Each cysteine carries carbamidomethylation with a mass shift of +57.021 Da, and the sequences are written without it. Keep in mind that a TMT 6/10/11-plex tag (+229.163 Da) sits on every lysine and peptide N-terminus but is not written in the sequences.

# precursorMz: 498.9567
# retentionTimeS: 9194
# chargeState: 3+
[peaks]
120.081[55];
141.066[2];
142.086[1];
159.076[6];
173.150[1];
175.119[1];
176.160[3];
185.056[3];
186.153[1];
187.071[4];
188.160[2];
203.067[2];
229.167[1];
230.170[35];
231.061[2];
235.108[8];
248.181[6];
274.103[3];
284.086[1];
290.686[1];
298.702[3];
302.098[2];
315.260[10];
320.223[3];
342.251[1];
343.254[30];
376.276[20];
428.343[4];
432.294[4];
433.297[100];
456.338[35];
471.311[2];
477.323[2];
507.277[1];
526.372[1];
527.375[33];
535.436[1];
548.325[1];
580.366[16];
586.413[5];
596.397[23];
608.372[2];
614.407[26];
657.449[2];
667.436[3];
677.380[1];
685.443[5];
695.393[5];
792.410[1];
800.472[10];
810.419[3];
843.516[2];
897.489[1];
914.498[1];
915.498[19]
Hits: {"LLASADDFGK": "99%"}
PTMs: only the fixed ones | Chemical formula: C62[13C]8H113N13[15N]2O20 | Mass error: -0.8 ppm | Bond coverage: 9 of 9 | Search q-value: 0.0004 | Protein: Echinoderm microtubule-associated protein-like 2 (EML2, O95834) | Protein positions: 587-596
What each peak is: y(1) (376.28), y(2) (433.30), y(3) (580.37), y(3) 2+ (290.69), y(4) (695.39), y(5) (810.42), b(1) (343.25), b(2) (456.34), b(3) (527.38), b(4) (614.41), b(5) (685.44), b(6) (800.47), b(7) (915.50), y(4)-H2O (677.38), y(5)-H2O (792.41), b(4)-H2O (596.40), b(5)-H2O (667.44), b(7)-H2O (897.49), a(1) (315.26), a(2) (428.34), a(4) (586.41), a(5) (657.45), internal-AS-H2O (141.07), internal-AS (159.08), internal-AD (187.07), internal-DD-CO (203.07), internal-DD (231.06), internal-SAD (274.10), internal-ADD (302.10), Imm-F (120.08), tag ion (230.17)

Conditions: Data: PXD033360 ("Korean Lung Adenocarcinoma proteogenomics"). The sample was taken from Homo sapiens. Sample conditions: material: lung tissue; clinical group: never-smoker lung adenocarcinoma without EGFR or ALK alteration; extract: tryptic peptides, high-pH reversed-phase fraction, global proteome; fraction: 8. The digest was prepared with trypsin. The instrument was Q Exactive, and the fragmentation method was HCD.